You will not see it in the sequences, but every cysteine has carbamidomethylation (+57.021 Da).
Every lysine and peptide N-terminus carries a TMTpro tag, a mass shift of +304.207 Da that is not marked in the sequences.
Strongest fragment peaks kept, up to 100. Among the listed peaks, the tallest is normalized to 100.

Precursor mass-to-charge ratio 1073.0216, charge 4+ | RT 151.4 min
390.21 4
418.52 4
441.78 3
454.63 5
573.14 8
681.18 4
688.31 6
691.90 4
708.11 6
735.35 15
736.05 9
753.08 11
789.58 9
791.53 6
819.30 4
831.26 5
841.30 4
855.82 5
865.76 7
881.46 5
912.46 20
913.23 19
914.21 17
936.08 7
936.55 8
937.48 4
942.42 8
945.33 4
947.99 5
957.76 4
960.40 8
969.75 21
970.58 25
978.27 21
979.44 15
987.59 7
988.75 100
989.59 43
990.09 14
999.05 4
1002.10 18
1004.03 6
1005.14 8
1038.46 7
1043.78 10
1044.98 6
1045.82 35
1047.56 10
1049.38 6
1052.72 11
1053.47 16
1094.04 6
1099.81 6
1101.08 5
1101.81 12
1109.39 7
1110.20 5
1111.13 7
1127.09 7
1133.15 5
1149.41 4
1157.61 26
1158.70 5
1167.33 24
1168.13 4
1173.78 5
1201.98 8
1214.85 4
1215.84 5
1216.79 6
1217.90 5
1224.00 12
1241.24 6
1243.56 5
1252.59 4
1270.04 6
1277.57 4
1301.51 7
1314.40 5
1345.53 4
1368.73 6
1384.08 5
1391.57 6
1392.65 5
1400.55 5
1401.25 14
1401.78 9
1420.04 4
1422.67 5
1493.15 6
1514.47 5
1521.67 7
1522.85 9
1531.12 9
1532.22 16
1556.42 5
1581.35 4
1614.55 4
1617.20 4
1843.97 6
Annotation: 573.14 y5+; 912.46 y8+; 1252.59 y11+; 988.75 y18++; 1167.33 y21++; 1224.00 y22++; 1614.55 y29++; 735.35 b4+; 1157.61 b18++
Plausible peptides:
- AMNNPDDDDDDYGTIDELPPDSLITLVQPELPTLSR 90%
Theoretical neutral mass: 4288.0541 Da
Bond coverage: 8 of 35
Source protein: HEAT repeat-containing protein 5B (Heatr5b, Q8C547)
Protein positions: 1447-1482
Protein's organism: Mus musculus
Measured neutral mass: 4288.057 Da
Residues whose order the peaks leave open: A1-N4, P5-D7, D8-T14, D16-L18, P19-T25, L26-Q28, P29-L31, P32-R36

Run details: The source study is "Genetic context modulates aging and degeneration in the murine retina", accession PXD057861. The biological source of the sample is Mus musculus. Conditions of this sample: material: retina; mixed conditions: nine mouse strains at 4, 12 and 18 months, both sexes, plus pooled carrier channel. enzyme=trypsin. Fragmentation was carried out by CID, with Orbitrap Eclipse as the instrument. The fragment scans are low resolution (about ±0.5 m/z).